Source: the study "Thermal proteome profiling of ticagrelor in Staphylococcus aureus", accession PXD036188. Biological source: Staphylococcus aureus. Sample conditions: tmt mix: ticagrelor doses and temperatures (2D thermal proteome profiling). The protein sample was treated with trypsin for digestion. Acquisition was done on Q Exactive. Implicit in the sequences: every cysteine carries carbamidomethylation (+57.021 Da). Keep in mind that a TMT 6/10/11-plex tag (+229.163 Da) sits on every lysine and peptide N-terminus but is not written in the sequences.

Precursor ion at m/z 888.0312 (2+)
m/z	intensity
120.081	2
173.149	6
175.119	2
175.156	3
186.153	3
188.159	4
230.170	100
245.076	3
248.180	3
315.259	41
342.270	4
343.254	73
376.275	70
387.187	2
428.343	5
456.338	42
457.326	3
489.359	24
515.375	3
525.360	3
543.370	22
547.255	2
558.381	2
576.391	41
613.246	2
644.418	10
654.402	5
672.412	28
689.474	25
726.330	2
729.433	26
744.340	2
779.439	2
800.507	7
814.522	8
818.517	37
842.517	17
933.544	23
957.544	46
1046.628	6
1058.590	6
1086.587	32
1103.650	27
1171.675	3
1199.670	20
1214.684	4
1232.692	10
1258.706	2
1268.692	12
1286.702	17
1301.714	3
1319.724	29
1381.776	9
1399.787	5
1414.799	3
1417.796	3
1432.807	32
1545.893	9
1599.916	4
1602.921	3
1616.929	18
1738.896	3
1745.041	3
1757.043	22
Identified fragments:
ion	m/z
y1	376.28
y2	489.36
y3	576.39
y4	689.47
y5	818.52
y6	933.54
y7	1046.63
y8	1103.65
y9	1232.69
y10	1319.72
y11	1432.81
b1	343.25
b2	456.34
b3	543.37
b4	672.41
b5	729.43
b6	842.52
b7	957.54
b8	1086.59
b9	1199.67
b10	1286.70
b11	1399.79
y3-H2O	558.38
y5-H2O	800.51
y9-H2O	1214.68
y10-H2O	1301.71
y11-H2O	1414.80
b3-H2O	525.36
b4-H2O	654.40
b10-H2O	1268.69
b11-H2O	1381.78
a1	315.26
a2	428.34
a3	515.38
a4	644.42
a6	814.52
a8	1058.59
a9	1171.68
a10	1258.71
int(DE)	245.08
int(LSEG)	387.19
cleaved tag	230.17
Candidates: {"ILSEGIDELSIK": "99%"}
Modified residues: only the fixed ones
Mass error: -0.9 ppm
Matched intensity: 89%
Backbone bonds with an ion: 11 of 11
Precursor neutral mass: 1774.048 Da